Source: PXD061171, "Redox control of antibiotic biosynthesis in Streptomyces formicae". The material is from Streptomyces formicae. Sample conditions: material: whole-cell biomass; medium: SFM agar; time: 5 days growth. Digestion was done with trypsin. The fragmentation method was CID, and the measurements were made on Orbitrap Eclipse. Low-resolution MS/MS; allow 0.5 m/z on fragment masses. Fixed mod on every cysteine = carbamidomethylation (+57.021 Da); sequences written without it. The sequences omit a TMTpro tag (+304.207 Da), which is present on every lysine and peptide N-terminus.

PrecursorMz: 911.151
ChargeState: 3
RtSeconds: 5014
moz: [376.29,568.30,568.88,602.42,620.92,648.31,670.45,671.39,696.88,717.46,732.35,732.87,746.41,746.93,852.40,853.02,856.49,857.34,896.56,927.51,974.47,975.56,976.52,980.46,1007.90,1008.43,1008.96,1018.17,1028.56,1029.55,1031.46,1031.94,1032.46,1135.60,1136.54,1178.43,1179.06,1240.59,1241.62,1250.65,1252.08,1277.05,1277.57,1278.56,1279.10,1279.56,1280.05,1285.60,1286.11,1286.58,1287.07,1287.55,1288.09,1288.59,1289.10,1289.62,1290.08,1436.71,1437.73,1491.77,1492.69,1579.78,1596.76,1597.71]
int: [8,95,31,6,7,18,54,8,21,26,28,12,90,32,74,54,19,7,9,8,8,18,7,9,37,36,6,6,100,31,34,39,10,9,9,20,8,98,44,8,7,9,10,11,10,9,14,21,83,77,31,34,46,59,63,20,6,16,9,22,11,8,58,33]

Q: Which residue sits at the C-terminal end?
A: Arginine (R)

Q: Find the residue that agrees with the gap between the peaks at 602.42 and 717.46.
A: The residue mass of aspartate (D) is 115.03, which matches the gap of 115.04.

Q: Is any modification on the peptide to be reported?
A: No, none.

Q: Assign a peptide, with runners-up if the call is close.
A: ALLDRFDCPVPDTAGEPLTIAR, 99%

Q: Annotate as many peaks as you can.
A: 376.29 = b1, 568.30 = b7 2+, 602.42 = b3, 620.92 = y12 2+, 648.31 = b8 2+, 670.45 = y6 or y13 2+, 696.88 = b9 2+, 717.46 = b4, 746.41 = b10 2+, 852.40 = b12 2+, 856.49 = y8 or y16 2+, 927.51 = y9, 1007.90 = y18 2+, 1028.56 = y10, 1029.55 = y10 13C, 1031.94 = b16 2+, 1135.60 = b7, 1179.06 = y21 2+, 1240.59 = y12, 1241.62 = y12 13C, 1277.57 = b8-H2O, 1278.56 = b8-NH3, 1279.10 = b21 2+, 1436.71 = y14, 1437.73 = y14 13C, 1491.77 = b10, 1492.69 = b10 13C, 1579.78 = y15-NH3, 1596.76 = y15, 1597.71 = y15 13C